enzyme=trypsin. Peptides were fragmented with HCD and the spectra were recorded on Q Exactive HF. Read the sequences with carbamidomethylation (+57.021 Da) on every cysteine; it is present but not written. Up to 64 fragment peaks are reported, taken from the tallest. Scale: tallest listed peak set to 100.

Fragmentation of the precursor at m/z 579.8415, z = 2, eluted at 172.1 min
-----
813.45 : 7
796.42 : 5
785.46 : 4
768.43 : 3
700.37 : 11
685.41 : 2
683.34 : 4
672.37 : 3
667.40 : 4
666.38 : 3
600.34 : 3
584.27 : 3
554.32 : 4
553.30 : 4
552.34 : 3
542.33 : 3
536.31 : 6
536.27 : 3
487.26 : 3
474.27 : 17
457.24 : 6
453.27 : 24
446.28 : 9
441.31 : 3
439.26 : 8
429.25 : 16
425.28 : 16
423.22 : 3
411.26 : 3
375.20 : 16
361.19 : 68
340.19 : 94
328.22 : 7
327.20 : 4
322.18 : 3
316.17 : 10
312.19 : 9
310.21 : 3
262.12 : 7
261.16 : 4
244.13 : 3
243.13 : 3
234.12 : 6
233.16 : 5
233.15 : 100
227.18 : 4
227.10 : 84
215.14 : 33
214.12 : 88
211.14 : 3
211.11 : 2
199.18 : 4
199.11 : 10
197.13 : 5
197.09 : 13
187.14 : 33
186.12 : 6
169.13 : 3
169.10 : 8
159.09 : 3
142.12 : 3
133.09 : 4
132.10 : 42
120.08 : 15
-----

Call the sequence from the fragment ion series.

The 2+ precursor at m/z 579.8415 corresponds to a neutral mass of 1157.668 Da.

The y ions, taken from the C-terminus, build up from water plus a proton (19.018):
y1 132.10: +113.08 = L/I
y2 233.15: +101.05 = T
y? 685.41: +452.26 = a stretch of undetermined residues
MH+ minus the last y ion: 473.27 = a stretch of undetermined residues

Beginning at a proton (1.007), read the b ions from the N-terminus:
b2 214.12: +213.11 = a gap that fits G + R, or N + V (order open)
b3 361.19: +147.07 = F
b4 474.27: +113.08 = L/I
b6 700.37: +226.10 = a gap that fits E + P (order open)
b7 813.45: +113.08 = L/I
What is left from the last b ion to MH+ less water: 327.22 = a stretch of undetermined residues

Joining the ladders at b 813.45 and y 233.15: 113.08 = L/I

Reading, N- to C-terminus: [213.11]FL[226.10]LLTL (unresolved stretches are given as masses). L is written for L/I.

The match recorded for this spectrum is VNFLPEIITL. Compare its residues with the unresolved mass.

The gap of 213.11 is VN, calculated 213.111.
The gap of 226.10 is PE, calculated 226.095.
Peptide mass: 1157.670 Da (calculated).

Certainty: 0.99
Interpreted peaks:
* 120.08 = immonium F
* 132.10 = y1
* 186.12 = a2
* 197.09 = b2-NH3
* 199.11 = internal PE-CO
* 199.18 = internal II-CO
* 211.14 = internal LP
* 214.12 = b2
* 215.14 = y2-H2O
* 227.10 = internal PE
* 227.18 = internal II
* 233.15 = y2
* 233.16 = internal FL-CO
* 234.12 = internal NF-CO
* 243.13 = internal EI
* 261.16 = internal FL
* 262.12 = internal NF
* 322.18 = internal LPE-H2O
* 328.22 = y3-H2O
* 340.19 = internal LPE
* 361.19 = b3
* 375.20 = internal NFL
* 441.31 = y4-H2O
* 446.28 = a4
* 453.27 = internal LPEI
* 457.24 = b4-NH3
* 474.27 = b4
* 487.26 = internal FLPE
* 554.32 = internal PEIIT
* 667.40 = y6-H2O
* 672.37 = a6
* 683.34 = b6-NH3
* 685.41 = y6
* 700.37 = b6
* 785.46 = a7
* 796.42 = b7-NH3
* 813.45 = b7